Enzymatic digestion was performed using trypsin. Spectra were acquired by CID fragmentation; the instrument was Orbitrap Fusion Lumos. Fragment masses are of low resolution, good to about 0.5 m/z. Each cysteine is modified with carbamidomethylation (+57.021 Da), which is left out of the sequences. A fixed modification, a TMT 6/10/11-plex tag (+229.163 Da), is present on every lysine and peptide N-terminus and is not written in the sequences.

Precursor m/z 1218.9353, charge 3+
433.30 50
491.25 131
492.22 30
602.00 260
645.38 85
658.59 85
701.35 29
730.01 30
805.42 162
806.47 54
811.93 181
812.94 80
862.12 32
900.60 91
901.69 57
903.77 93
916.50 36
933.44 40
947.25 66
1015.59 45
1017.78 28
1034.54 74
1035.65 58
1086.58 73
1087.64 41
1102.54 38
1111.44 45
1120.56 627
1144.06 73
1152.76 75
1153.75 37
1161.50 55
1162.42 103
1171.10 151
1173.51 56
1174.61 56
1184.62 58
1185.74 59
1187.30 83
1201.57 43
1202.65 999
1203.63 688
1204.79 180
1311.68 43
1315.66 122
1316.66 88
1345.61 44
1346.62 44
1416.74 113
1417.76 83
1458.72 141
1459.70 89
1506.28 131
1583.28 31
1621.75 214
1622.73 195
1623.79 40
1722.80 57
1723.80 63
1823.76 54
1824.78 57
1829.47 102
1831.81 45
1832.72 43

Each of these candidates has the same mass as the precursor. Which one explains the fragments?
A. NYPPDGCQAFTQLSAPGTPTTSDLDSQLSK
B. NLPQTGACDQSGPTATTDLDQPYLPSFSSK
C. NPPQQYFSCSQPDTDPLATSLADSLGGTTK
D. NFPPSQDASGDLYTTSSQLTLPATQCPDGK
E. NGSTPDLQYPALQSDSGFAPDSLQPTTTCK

Answer: D

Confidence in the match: 0.99
Marked peaks: 1202.65: y9, 1203.63: y9 iso1, 602.00: y9^2, 1621.75: b13, 1622.73: b13 iso1, 805.42: y5, 1458.72: b12, 491.25: b2, 1315.66: y10, 1416.74: y11, 900.60: b6, 1459.70: b12 iso1, 1316.66: y10 iso1, 645.38: y4, 658.59: y10^2, 1417.76: y11 iso1, 1034.54: y7, 1086.58: b8, 1723.80: b14 iso1, 1184.62: y9-H2O, 1035.65: y7 iso1, 901.69: b6 iso1, 1824.78: b15 iso1, 1722.80: b14, 1173.51: b9, 1823.76: b15, 806.47: y5 iso1, 433.30: y2, 1831.81: y15, 1015.59: b7, 1345.61: b11, 1346.62: b11 iso1, 1832.72: y15 iso1, 933.44: y6, 492.22: b2 iso1, 1017.78: y17^2